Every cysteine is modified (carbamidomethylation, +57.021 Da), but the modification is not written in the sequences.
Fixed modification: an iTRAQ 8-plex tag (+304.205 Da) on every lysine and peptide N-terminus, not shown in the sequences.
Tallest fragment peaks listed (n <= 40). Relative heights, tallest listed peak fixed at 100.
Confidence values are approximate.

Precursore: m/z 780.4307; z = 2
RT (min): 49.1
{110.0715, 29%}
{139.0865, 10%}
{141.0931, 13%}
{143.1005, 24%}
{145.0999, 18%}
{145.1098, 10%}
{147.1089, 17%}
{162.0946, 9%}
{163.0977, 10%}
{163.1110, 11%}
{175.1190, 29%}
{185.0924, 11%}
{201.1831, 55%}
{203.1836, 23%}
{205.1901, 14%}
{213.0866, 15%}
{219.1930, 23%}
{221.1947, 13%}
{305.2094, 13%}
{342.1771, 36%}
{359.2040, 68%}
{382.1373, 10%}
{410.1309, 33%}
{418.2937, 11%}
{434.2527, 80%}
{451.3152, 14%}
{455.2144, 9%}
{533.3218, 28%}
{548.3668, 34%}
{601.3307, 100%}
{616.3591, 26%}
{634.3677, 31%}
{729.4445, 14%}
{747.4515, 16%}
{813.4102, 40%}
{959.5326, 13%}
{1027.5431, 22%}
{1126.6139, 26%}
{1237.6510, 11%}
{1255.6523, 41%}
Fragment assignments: 601.3307 y5+; 434.2527 b1+; 359.2040 y3+; 813.4102 y7+; 342.1771 y3-NH3+; 634.3677 b3+; 175.1190 y1+; 533.3218 b2+; 616.3591 b3-H2O+; 1126.6139 y10+; 1027.5431 y9+; 747.4515 b4+; 213.0866 internal-PD; 729.4445 b4-H2O+; 959.5326 b6+; 185.0924 internal-PS; 455.2144 internal-PDLE
Top hit: EVTIPDLEPSR
Confidence in the match: very high, 99%
Also possible: none
Mods: only the fixed ones
Formula: C61[13C]7H114N17[15N]O23
Calculated monoisotopic mass: 1558.8509 Da
Precursor mass error: -2.6 ppm
Share of listed intensity explained: 56%
Bonds covered: 7 of 10
Protein match: Tenascin-X (TNXB, P22105)
Precursor neutral mass: 1558.847 Da

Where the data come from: Sample source (organism): Homo sapiens. Sample details: material: uterosacral ligament connective tissue. Protein cleavage by trypsin. The data come from Q Exactive.